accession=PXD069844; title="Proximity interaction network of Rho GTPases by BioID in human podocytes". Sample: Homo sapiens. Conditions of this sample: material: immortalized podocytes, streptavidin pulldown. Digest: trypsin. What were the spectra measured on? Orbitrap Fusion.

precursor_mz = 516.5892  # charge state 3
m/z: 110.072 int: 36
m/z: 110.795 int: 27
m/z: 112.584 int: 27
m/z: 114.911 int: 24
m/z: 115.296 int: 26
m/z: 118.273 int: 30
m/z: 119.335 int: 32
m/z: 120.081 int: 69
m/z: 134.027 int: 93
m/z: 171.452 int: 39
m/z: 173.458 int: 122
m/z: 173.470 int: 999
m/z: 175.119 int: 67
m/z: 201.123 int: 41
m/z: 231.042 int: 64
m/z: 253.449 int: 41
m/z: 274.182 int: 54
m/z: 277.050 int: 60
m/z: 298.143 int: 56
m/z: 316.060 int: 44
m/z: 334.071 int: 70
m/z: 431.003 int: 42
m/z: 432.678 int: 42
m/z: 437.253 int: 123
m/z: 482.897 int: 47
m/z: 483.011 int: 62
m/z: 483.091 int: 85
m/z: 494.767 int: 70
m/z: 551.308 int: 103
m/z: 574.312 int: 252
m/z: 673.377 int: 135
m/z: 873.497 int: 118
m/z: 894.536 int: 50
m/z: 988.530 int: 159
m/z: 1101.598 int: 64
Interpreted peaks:
* 175.119 = y(1)
* 437.253 = y(3)
* 574.312 = y(4)
* 673.377 = y(5)
* 873.497 = y(7)
* 988.530 = y(8)
* 494.767 = y(8)^2
* 1101.598 = y(9)
* 551.308 = y(9)^2
* 277.050 = b(2)
* 334.071 = b(3)
* 316.060 = b(3)-18
* 134.027 = a(1)
* 201.123 = SL internal
* 110.072 = immonium H
First choice: C[+58.0055]DGLIDSLVHYVR
Assignment confidence: secure
Other possibilities: none close
PTMs: carboxymethylation on C1 | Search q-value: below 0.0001 | Neutral mass: 1546.746 Da